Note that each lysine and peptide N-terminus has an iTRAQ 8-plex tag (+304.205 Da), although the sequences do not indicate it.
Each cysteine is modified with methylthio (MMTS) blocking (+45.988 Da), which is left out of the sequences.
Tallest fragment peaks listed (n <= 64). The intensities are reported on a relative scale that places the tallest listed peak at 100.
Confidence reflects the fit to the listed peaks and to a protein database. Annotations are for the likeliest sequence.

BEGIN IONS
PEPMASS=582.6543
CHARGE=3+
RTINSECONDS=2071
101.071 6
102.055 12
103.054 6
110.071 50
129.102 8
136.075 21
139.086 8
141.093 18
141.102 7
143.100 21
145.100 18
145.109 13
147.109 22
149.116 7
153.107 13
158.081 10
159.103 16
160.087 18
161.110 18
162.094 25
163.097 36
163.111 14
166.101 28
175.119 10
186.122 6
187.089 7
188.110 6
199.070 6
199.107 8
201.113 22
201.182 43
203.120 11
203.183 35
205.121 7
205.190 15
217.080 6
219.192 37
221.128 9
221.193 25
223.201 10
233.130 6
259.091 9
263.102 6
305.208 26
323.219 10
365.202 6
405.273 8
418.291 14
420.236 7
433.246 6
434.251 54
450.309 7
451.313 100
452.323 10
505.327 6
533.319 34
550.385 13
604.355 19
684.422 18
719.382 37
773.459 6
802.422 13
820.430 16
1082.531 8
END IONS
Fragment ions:
| m/z | ion |
|---|---|
| 102.055 | E immonium |
| 305.208 | tag ion |
| 434.251 | b1 |
| 451.313 | y1 |
| 505.327 | a2 |
| 533.319 | b2 |
| 550.385 | y2 |
| 604.355 | b3 |
| 719.382 | b4 |
| 802.422 | b5-H2O |
| 820.430 | b5 |
| 1082.531 | b7 |
Proposed sequence: EVADTFDNVK 99%
PTMs: only the fixed ones; Monoisotopic mass: 1744.9457 Da; Error: -2.6 ppm; Matched intensity: 31%; Bond coverage: 8 of 9; Observed mass: 1744.941 Da; Order taken from the database: F6-D7

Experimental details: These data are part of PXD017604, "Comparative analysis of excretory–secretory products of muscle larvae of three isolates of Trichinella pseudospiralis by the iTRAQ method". Origin (species): Trichinella pseudospiralis. Experimental condition: material: excretory-secretory products of muscle larvae; time: muscle larva stage; isolates mixed: USA, Australia, Russia (2 channels each). Protein cleavage by trypsin. The data come from Q Exactive.